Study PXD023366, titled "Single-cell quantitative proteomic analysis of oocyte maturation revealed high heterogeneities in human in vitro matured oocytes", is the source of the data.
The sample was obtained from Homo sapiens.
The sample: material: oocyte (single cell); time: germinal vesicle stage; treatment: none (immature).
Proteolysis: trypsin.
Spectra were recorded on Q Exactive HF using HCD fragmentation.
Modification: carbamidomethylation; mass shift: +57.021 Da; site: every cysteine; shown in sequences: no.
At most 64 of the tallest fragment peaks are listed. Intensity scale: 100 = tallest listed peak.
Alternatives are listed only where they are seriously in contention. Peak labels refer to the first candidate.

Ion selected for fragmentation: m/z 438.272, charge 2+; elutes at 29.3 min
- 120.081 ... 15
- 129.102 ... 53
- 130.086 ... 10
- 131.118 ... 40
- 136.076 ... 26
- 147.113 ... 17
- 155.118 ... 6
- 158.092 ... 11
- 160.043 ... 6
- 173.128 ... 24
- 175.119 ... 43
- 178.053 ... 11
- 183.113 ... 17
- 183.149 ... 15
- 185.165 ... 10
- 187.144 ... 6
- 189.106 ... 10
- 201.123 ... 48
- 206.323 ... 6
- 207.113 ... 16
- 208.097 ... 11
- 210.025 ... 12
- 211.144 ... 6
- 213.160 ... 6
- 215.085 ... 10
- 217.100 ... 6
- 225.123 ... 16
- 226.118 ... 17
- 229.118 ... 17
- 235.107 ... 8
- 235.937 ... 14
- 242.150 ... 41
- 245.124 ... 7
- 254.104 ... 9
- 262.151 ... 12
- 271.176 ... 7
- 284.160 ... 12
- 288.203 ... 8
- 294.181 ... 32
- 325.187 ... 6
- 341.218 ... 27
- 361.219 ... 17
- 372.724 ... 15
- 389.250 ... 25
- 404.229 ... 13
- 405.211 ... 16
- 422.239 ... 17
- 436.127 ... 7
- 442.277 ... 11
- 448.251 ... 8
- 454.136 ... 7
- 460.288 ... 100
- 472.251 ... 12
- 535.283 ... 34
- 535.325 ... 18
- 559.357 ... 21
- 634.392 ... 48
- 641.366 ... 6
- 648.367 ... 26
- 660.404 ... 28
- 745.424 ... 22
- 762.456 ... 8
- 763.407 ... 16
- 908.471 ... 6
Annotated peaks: 120.08 -> imm. F, 129.10 -> y(1)-H2O, 130.09 -> y(1)-NH3, 147.11 -> y(1), 225.12 -> b(2)-NH3, 242.15 -> b(2), 294.18 -> y(2), 341.22 -> b(3), 404.23 -> y(3)-H2O, 405.21 -> y(3)-NH3, 422.24 -> y(3), 535.33 -> y(4), 634.39 -> y(5), 745.42 -> y(6)-NH3, 762.46 -> y(6)
Candidates, best first:
1. LQVIQFK, high
Modified residues: none; Chemical formula: C42H70N10O10; Matched intensity: 31%; Bonds covered: 6 of 6; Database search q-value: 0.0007; Protein: Short-chain specific acyl-CoA dehydrogenase, mitochondrial (ACADS, P16219); Position in protein: 307-313; Protein's organism: Homo sapiens; Residues whose order the peaks leave open: none